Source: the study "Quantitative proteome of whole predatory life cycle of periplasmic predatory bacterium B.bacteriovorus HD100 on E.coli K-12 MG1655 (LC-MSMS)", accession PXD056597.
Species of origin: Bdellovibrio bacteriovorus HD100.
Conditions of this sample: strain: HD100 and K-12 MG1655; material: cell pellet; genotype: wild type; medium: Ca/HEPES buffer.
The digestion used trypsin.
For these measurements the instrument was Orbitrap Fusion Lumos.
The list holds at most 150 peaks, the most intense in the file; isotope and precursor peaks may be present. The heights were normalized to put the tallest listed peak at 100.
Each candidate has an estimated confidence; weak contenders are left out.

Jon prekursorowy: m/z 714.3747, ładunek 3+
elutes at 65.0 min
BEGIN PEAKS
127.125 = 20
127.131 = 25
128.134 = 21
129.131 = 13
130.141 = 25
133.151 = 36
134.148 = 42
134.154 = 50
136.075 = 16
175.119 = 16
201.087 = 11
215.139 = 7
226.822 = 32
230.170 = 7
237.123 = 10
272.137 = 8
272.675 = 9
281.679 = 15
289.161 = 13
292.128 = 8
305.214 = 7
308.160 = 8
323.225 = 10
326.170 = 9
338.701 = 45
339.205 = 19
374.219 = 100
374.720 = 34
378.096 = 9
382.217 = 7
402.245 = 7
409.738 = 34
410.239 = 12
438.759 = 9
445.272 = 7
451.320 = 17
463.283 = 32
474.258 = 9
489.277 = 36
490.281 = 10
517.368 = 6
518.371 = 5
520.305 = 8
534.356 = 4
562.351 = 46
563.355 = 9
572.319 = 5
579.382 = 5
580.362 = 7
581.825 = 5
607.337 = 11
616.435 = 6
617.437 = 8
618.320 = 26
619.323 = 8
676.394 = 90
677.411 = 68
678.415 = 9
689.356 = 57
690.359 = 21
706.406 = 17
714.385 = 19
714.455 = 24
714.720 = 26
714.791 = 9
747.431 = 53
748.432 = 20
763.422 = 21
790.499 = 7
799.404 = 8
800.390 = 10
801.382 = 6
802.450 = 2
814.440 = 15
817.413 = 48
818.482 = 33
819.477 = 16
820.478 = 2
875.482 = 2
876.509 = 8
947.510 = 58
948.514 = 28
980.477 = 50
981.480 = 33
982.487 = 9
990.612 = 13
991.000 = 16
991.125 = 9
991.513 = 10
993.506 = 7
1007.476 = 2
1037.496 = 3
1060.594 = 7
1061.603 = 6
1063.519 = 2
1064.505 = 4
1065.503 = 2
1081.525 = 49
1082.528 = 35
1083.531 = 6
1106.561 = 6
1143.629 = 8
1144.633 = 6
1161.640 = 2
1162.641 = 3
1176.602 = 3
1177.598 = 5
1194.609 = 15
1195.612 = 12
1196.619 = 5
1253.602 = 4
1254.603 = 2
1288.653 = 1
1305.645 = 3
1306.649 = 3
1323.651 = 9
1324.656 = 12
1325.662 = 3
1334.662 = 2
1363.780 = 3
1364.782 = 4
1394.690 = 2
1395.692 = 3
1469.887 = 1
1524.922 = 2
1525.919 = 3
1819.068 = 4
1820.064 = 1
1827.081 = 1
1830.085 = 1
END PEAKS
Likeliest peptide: [TMTpro]-GTVNAAELTYQAESINR, 99%
Modifications: a TMTpro tag on the N-terminus; Formula: C85[13C]7H150N24[15N]2O32; Calculated mass: 2140.1085 Da; Precursor mass error: -2.9 ppm; Intensity explained: 58%; Cleavages seen: 15 of 16; Protein match: Outer membrane efflux protein (tolC, Q6MP65); Location: 164-180; Observed mass: 2140.102 Da; Order taken from the database: G1-T2
Explained peaks: y1 175.119, y2 289.161, y3 402.245, y4 489.277, y5 618.320, y6 689.356, y7 817.413, y8 980.477, y9 1081.525, y10 1194.609, y11 1323.651, y12 1394.690, b2 463.283, b3 562.351, b4 676.394, b5 747.431, b7 947.510, b8 1060.594, b9 1161.640, y2-NH3 272.137, y7-H2O 799.404, y7-NH3 800.390, y9-H2O 1063.519, y9-NH3 1064.505, y10-H2O 1176.602, y11-H2O 1305.645, b2-H2O 445.272, b9-H2O 1143.629, a3 534.356, int. AE 201.087, int. LT 215.139, int. YQ 292.128, Y immonium 136.075, cleaved tag 305.214, reporter ion 127.125, reporter ion 127.131, reporter ion 128.134, reporter ion 129.131, reporter ion 130.141, reporter ion 133.151, reporter ion 134.148, reporter ion 134.154, y4 isotope 490.281, b3 isotope 563.355, y5 isotope 619.323, y6 isotope 690.359, b5 isotope 748.432, b7 isotope 948.514, y8 isotope 981.480, y8 2nd isotope 982.487, b8 isotope 1061.603, y9-NH3 isotope 1065.503, y9 isotope 1082.528, y9 2nd isotope 1083.531, b9-H2O isotope 1144.633, b9 isotope 1162.641, y10 isotope 1195.612, y10 2nd isotope 1196.619, y11-H2O isotope 1306.649, y11 isotope 1324.656, y11 2nd isotope 1325.662, y12 isotope 1395.692
Looks chimeric with: [TMTpro]-SGASVGIDDM[Oxidation]VIPEK[TMTpro] (3+), giving y1 451.320, b3 520.305, y2 580.362, b4 607.337, y3 677.411, b5 706.406, b6 763.422, y4 790.499, b7 876.509, b9 1106.561, b10 1253.602